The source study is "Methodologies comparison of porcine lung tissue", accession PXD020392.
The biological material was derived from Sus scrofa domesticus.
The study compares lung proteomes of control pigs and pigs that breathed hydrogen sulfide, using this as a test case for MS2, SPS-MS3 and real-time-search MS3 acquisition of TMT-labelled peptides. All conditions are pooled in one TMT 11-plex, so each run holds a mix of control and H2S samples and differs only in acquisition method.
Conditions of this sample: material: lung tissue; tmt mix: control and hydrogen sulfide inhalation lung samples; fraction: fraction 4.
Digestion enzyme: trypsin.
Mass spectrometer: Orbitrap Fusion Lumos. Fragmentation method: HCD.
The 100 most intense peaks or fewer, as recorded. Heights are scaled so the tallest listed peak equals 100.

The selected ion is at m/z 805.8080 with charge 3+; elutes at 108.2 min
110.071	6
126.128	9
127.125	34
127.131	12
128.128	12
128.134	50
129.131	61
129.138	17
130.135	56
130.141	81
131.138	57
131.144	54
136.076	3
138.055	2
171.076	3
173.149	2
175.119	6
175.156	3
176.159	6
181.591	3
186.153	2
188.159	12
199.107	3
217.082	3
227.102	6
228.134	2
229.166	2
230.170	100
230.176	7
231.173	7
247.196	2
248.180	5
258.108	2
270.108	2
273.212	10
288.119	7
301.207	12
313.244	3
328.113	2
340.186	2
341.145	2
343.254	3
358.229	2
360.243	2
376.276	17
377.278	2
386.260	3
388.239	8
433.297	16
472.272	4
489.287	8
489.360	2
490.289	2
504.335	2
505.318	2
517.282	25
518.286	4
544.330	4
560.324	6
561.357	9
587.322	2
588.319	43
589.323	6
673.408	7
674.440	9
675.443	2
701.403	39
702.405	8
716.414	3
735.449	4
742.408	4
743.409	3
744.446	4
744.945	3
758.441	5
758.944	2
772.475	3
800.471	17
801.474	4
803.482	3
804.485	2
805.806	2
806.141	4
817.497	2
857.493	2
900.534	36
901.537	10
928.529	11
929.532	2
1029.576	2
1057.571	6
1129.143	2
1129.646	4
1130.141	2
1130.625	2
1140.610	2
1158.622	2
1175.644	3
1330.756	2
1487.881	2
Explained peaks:
tag reporter	126.128
tag reporter	127.125
tag reporter	127.131
tag reporter	128.128
tag reporter	128.134
tag reporter	129.131
tag reporter	129.138
tag reporter	130.135
tag reporter	130.141
tag reporter	131.138
tag reporter	131.144
internal PE-28	199.107
internal SE	217.082
internal PE	227.102
internal VQ	228.134
cleaved tag	230.170
cleaved tag iso1	231.173
internal QE	258.108
internal SEA-18	270.108
a1	273.212
internal SEA	288.119
b1	301.207
internal PEL	340.186
a2	360.243
y1	376.276
y1 iso1	377.278
b2	388.239
y2	433.297
a3	489.287
a3 iso1	490.289
b3	517.282
b3 iso1	518.286
y3-17	544.330
a4	560.324
y3	561.357
b4	588.319
b4 iso1	589.323
a5	673.408
y4	674.440
y4 iso1	675.443
b5	701.403
b5 iso1	702.405
internal QETK[+229.1629]	716.414
y9^2	744.446
y9^2 iso1	744.945
b10^2	758.441
b10^2 iso1	758.944
a6	772.475
b6	800.471
b6 iso1	801.474
y5	803.482
y5 iso1	804.485
parent^3	805.806
parent^3 iso1	806.141
y6	900.534
y6 iso1	901.537
b7	928.529
b7 iso1	929.532
a8	1029.576
b8	1057.571
a9	1130.625
b9-18	1140.610
b9	1158.622
y9	1487.881
Potential peptides:
* [+229.1629]-ASEALVQETK[+229.1629]PELQGK[+229.1629] (firm)
Modifications: a TMT 6/10/11-plex tag on the N-terminus, a TMT 6/10/11-plex tag on K10 and a TMT 6/10/11-plex tag on K16 | Molecular formula: C98[13C]12H186N23[15N]3O33 | Error: +1.3 ppm | Bonds covered: 15 of 15 | Protein: A-kinase anchoring protein 12 (AKAP12, A0A8D0YFP4) | Species: Sus scrofa